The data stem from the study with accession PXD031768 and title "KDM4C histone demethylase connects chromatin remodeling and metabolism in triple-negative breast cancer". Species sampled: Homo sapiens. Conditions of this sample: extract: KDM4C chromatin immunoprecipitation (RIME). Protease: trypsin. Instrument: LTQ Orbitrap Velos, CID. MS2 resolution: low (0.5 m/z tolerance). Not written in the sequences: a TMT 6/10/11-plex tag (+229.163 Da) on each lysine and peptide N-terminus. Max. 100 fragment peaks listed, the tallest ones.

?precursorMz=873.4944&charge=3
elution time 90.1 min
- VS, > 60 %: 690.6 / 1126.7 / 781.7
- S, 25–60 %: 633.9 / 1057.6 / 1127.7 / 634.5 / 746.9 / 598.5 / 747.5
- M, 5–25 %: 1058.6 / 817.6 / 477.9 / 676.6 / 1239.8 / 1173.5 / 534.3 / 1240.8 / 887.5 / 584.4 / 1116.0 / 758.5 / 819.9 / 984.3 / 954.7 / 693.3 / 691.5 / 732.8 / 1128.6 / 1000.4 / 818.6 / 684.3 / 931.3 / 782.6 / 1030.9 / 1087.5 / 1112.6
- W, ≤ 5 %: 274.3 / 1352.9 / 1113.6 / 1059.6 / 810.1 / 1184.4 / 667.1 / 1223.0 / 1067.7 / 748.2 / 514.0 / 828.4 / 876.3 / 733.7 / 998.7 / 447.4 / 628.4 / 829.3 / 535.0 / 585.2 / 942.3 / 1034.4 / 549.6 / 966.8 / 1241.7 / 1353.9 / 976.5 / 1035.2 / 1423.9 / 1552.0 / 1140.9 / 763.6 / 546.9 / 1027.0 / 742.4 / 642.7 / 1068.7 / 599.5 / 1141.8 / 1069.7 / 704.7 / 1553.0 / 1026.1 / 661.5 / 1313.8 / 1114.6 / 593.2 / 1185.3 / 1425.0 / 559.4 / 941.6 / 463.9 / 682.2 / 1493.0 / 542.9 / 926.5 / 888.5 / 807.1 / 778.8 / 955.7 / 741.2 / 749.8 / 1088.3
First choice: FGAQLAHIQALIS(-18.01)GIEAQLGDVR - good, 90%
Modified residues: dehydration on S13
Formula: C115[13C]4H193N32[15N]O33
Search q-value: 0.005
Source protein: Keratin, type I cytoskeletal 19 (KRT19, P08727)
Species: Homo sapiens
Stretches of unproven order: F1-A6, A17-Q18, L19-D21, V22-R23
Assigned peaks: y2 at 274.3 | b7²⁺ at 477.9 | b8²⁺ at 534.3 | y5 at 559.4 | b9²⁺ at 598.5 | b10²⁺ at 633.9 | b11²⁺ at 690.6 | b12²⁺ at 746.9 | y7 at 758.5 | b13²⁺ at 781.7 | b14²⁺ at 810.1 | b6 at 817.6 | b6+i at 818.6 | y8 at 887.5 | y8+i at 888.5 | b7 at 954.7 | b7+i at 955.7 | y10 at 1057.6 | y10+i at 1058.6 | b8 at 1067.7 | b8+i at 1068.7 | y11 at 1126.7 | y11+i at 1127.7 | b21²⁺ at 1173.5 | y12 at 1239.8 | y12+i at 1240.8 | y13 at 1352.9 | y13+i at 1353.9 | y14 at 1423.9 | y14+i at 1425.0 | b12 at 1493.0 | y15 at 1552.0 | y15+i at 1553.0